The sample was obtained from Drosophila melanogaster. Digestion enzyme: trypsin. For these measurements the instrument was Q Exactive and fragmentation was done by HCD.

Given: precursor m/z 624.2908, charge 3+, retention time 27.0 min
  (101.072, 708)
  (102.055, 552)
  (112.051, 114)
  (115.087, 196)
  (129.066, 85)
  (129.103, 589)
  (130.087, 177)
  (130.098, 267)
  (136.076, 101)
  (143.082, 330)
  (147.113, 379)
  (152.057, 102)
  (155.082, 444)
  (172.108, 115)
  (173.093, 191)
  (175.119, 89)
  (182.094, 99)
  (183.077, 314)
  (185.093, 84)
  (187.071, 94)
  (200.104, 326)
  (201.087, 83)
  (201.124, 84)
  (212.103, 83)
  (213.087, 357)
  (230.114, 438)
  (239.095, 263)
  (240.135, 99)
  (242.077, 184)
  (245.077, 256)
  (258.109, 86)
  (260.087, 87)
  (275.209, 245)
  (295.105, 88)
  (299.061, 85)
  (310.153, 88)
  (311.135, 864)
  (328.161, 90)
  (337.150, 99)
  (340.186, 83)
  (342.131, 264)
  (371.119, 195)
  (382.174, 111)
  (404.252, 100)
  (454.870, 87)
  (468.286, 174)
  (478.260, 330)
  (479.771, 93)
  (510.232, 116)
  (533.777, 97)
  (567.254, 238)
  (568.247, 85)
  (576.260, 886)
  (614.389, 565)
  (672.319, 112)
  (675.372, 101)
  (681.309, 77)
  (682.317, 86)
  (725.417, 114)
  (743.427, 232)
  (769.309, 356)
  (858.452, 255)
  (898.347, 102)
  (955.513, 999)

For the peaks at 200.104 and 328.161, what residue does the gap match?
The separation is 128.057, consistent with glutamine (Q) at residue mass 128.059.

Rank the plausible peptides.
QAQAEGSDEPDEPIEKK - near certain

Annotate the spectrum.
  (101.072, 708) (a1)
  (102.055, 552) (immonium E)
  (112.051, 114) (unassigned)
  (115.087, 196) (unassigned)
  (129.066, 85) (unassigned)
  (129.103, 589) (y1-H2O)
  (130.087, 177) (y1-NH3)
  (130.098, 267) (unassigned)
  (136.076, 101) (unassigned)
  (143.082, 330) (unassigned)
  (147.113, 379) (y1)
  (152.057, 102) (unassigned)
  (155.082, 444) (unassigned)
  (172.108, 115) (a2)
  (173.093, 191) (int AE-CO)
  (175.119, 89) (unassigned)
  (182.094, 99) (b2-H2O)
  (183.077, 314) (b2-NH3)
  (185.093, 84) (int PD-CO)
  (187.071, 94) (int EG)
  (200.104, 326) (b2)
  (201.087, 83) (int AE)
  (201.124, 84) (unassigned)
  (212.103, 83) (unassigned)
  (213.087, 357) (int PD)
  (230.114, 438) (unassigned)
  (239.095, 263) (unassigned)
  (240.135, 99) (unassigned)
  (242.077, 184) (int GSD-H2O)
  (245.077, 256) (int DE)
  (258.109, 86) (int AEG)
  (260.087, 87) (int GSD)
  (275.209, 245) (y2)
  (295.105, 88) (unassigned)
  (299.061, 85) (unassigned)
  (310.153, 88) (b3-H2O)
  (311.135, 864) (b3-NH3)
  (328.161, 90) (b3)
  (337.150, 99) (unassigned)
  (340.186, 83) (int EPI)
  (342.131, 264) (int DEP)
  (371.119, 195) (unassigned)
  (382.174, 111) (b4-NH3)
  (404.252, 100) (y3)
  (454.870, 87) (unassigned)
  (468.286, 174) (int PIEK)
  (478.260, 330) (y8 2+)
  (479.771, 93) (unassigned)
  (510.232, 116) (b5-H2O)
  (533.777, 97) (y9-H2O 2+)
  (567.254, 238) (b6-H2O)
  (568.247, 85) (unassigned)
  (576.260, 886) (unassigned)
  (614.389, 565) (y5)
  (672.319, 112) (y12 2+)
  (675.372, 101) (unassigned)
  (681.309, 77) (int PDEPIE)
  (682.317, 86) (unassigned)
  (725.417, 114) (y6-H2O)
  (743.427, 232) (y6)
  (769.309, 356) (b8-H2O)
  (858.452, 255) (y7)
  (898.347, 102) (unassigned)
  (955.513, 999) (y8)

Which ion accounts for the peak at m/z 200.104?
m/z 200.104 = b2; the first 2 residues (QA), charge 1+.

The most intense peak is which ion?
It is y8 at m/z 955.513: the last 8 residues (PDEPIEKK), charge 1+.

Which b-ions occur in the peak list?
b2 and b3.

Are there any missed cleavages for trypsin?
missed=1; after K16.